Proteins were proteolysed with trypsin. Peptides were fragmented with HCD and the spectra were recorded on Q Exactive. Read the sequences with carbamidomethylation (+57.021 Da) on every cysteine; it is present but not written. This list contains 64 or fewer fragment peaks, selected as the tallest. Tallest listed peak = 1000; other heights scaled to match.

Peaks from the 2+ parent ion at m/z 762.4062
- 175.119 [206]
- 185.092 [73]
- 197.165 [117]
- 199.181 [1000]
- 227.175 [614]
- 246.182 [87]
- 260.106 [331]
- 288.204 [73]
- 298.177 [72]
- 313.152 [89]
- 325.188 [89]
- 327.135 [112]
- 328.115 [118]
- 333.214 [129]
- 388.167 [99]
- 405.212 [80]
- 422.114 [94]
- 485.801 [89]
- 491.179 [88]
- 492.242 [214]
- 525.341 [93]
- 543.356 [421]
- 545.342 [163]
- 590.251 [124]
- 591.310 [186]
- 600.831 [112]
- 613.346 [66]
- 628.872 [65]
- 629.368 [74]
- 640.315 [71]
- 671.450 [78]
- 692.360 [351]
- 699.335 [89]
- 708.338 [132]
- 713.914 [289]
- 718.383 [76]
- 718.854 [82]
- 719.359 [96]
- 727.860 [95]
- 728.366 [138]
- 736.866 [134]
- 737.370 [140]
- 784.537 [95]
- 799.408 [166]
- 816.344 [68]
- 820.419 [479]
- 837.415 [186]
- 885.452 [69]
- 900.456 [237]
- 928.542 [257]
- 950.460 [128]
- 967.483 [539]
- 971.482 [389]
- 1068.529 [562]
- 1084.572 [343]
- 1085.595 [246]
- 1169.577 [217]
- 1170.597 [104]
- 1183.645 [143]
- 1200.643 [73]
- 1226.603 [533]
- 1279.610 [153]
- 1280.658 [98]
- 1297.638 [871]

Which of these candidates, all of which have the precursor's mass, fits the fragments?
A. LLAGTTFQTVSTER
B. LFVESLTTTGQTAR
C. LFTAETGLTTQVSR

Best fit: A
Looking at matched b and y ions, we get 12 for A, 1 for B and 1 for C.

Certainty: 99%
Annotated peaks:
175.119	y1+
199.181	a2+
227.175	b2+
405.212	y3+
492.242	y4+
591.310	y5+
640.315	y12-H2O++
692.360	y6+
820.419	y7+
950.460	y8-NH3+
967.483	y8+
1068.529	y9+
1169.577	y10+
1226.603	y11+
1297.638	y12+